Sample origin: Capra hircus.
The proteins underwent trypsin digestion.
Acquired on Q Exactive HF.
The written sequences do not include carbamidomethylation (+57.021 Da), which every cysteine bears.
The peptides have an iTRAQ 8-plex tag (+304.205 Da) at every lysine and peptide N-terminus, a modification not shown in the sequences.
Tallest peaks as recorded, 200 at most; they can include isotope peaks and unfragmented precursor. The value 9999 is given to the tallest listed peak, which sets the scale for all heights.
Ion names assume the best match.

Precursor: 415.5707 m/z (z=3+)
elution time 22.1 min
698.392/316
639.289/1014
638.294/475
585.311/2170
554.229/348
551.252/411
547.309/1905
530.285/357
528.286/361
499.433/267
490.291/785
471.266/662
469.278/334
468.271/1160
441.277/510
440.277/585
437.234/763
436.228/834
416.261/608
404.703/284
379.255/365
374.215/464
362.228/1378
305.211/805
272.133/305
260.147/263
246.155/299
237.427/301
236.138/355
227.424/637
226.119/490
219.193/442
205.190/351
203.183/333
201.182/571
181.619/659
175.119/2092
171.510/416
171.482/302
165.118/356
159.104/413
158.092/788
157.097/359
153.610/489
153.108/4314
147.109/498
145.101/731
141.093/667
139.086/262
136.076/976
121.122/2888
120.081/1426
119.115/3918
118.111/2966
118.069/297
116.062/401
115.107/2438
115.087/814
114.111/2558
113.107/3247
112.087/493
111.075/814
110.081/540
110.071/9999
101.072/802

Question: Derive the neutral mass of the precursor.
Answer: Neutral mass: 1243.690 Da; formula: (m/z − 1.00728) × 3.

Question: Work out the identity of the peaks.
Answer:
y1+: 175.119
y2+: 246.155
y3+: 374.215
y4+: 471.266
y4++: 236.138
y5+: 528.286
y6+: 585.311
y7+: 698.392
b1+: 362.228
b2+: 490.291
b3+: 547.309
y1-NH3+: 158.092
b3-NH3+: 530.285
imm. Q: 101.072
imm. R-NH3: 112.087
whole tag: 305.211
tag reporter: 113.107
tag reporter: 114.111
tag reporter: 115.107
tag reporter: 118.111
tag reporter: 119.115
tag reporter: 121.122

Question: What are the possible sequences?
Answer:
1. GQGLGGPQAR (confidence 99%)